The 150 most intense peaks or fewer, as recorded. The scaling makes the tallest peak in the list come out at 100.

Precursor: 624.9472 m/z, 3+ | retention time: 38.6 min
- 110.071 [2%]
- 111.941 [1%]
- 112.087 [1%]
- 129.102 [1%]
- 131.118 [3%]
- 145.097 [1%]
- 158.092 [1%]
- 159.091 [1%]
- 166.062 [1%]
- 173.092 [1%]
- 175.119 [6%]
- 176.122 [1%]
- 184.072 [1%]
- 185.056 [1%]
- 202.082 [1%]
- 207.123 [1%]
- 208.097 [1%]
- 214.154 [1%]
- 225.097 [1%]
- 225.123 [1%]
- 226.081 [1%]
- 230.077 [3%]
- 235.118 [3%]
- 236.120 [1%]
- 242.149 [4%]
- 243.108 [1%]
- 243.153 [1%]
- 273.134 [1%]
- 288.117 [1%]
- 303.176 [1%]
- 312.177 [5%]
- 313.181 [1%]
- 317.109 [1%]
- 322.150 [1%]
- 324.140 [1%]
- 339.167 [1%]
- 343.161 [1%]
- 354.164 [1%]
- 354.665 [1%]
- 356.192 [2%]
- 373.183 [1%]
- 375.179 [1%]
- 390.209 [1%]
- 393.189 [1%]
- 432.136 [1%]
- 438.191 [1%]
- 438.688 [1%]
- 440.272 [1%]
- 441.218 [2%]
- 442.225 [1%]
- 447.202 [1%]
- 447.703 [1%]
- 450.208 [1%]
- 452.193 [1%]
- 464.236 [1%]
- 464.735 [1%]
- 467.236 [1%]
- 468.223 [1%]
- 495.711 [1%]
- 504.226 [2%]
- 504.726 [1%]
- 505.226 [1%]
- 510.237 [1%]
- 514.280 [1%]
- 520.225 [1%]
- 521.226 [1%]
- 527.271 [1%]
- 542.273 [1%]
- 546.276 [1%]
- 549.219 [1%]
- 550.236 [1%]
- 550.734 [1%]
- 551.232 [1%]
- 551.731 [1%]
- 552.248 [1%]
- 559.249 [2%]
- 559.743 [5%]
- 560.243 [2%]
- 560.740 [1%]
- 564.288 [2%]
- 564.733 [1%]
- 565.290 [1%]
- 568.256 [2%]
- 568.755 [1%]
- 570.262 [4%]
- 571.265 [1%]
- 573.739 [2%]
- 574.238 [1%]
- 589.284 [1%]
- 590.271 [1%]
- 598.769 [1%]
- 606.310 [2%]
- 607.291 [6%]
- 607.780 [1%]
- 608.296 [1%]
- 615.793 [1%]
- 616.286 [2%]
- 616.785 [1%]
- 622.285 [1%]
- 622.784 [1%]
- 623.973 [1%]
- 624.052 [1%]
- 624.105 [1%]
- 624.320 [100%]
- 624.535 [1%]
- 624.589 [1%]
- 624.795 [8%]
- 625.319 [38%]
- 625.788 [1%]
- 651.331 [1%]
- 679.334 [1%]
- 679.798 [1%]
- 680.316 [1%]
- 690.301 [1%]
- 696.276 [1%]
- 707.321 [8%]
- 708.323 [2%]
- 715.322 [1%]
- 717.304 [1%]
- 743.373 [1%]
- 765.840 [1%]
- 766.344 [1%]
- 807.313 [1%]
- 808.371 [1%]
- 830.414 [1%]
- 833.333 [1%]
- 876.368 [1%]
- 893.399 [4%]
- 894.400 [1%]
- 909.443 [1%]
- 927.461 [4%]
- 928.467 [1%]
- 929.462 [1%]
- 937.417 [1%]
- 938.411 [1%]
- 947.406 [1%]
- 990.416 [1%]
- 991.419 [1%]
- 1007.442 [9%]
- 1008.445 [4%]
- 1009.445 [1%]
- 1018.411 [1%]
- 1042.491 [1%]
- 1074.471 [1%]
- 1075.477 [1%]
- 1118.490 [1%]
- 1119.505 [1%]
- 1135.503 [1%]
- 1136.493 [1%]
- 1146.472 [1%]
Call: NDITADSNDPSSTDKHR
Estimated confidence: almost certain, 99%
Mods: none; Cleavages seen: 13 of 16; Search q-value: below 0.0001; Species: Mus musculus; Precursor neutral mass: 1871.820 Da; Residues whose order the peaks leave open: N1-D2, S12-D14
Fragment ions: 110.071 Imm-H, 112.087 Imm-R-NH3, 158.092 y1-NH3, 175.119 y1, 176.122 y1 iso1, 202.082 a2, 230.077 b2, 288.117 TAD internal, 312.177 y2, 313.181 y2 iso1, 317.109 DSN internal, 343.161 b3, 432.136 DSND internal, 440.272 y3, 464.236 y8++, 464.735 y8++ iso1, 570.262 y10-NH3++, 622.285 y11++, 622.784 y11++ iso1, 679.798 y12++, 715.322 y13++, 717.304 b7, 743.373 y6, 765.840 y14++, 766.344 y14++ iso1, 830.414 y7, 909.443 y8-H2O, 927.461 y8, 928.467 y8 iso1, 1042.491 y9
Probably mixed in: IQNWHEEHR/2 at m/z 624.80, with 242.149 b2, 356.192 b3, 441.218 y3, 542.273 b4, 679.334 b5, 707.321 y5, 808.371 b6, 893.399 y6, 937.417 b7, 1007.442 y7, 1074.471 b8, 1135.503 y8

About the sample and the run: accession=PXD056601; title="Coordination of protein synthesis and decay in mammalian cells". The origin of the sample is Mus musculus. Protease used: trypsin. MS instrument: Orbitrap Exploris 480 | fragmentation: HCD.